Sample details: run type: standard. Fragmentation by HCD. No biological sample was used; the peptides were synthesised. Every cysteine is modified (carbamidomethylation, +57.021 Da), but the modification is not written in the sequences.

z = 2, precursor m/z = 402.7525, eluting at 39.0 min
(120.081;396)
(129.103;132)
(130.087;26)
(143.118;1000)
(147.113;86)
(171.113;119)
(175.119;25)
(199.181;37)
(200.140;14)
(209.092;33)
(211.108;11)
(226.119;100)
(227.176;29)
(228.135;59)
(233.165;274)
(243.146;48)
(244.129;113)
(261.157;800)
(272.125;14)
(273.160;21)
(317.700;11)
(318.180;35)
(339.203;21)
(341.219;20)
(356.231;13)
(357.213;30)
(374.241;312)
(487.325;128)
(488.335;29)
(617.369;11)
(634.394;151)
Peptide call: GIFLINK, 0.99
Modified residues: none | Calculated monoisotopic mass: 803.4905 Da | Error: -0.1 ppm | Intensity explained: 87% | Neutral mass: 803.490 Da
Labelled peaks: 120.081 = F immonium, 129.103 = y1-18, 130.087 = y1-17, 143.118 = a2, 147.113 = y1, 171.113 = b2, 199.181 = internal LI-28, 200.140 = internal IN-28, 227.176 = internal LI, 228.135 = internal IN, 243.146 = y2-18, 244.129 = y2-17, 261.157 = y2, 317.700 = y5(2+), 318.180 = b3, 341.219 = internal LIN, 356.231 = y3-18, 357.213 = y3-17, 374.241 = y3, 487.325 = y4, 617.369 = y5-17, 634.394 = y5